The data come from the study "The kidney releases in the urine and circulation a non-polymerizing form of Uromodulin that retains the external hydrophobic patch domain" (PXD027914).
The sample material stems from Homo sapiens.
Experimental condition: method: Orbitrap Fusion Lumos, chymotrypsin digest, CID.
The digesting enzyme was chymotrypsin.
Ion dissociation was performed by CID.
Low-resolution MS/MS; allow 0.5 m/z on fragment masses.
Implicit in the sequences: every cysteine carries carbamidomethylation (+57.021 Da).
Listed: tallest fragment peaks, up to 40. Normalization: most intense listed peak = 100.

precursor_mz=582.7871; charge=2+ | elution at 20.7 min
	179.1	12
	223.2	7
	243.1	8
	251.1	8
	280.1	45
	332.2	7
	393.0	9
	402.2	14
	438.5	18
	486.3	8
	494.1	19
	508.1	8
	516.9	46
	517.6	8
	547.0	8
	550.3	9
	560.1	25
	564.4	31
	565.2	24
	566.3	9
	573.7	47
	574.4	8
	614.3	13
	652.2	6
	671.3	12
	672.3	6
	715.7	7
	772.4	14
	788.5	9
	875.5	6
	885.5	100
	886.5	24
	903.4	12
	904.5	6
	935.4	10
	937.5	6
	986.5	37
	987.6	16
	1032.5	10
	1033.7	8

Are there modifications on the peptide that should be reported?
No reportable modification.

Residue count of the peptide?
The peptide is 10 residues long.

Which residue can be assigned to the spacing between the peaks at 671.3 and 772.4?
The spacing comes out at 101.1. That corresponds to threonine (T), residue mass 101.0.

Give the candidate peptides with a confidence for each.
NLRESATITC (high, 99%)

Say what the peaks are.
  179.1 y1
  280.1 y2
  494.1 b9^2 or y4
  516.9 y9-H2O^2
  573.7 precursor-H2O^2
  652.2 y6
  671.3 b6
  672.3 b6 iso1
  772.4 b7
  885.5 b8
  886.5 b8 iso1
  937.5 y8
  986.5 b9
  987.6 b9 iso1
  1032.5 y9-H2O

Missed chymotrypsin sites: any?
The enzyme failed to cut after L2, giving a count of 1.

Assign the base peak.
The ion b8 accounts for m/z 885.5: the first 8 residues (NLRESATI), charge 1+.

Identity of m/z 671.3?
m/z 671.3 is identified as b6, representing the first 6 residues (NLRESA), charge 1+.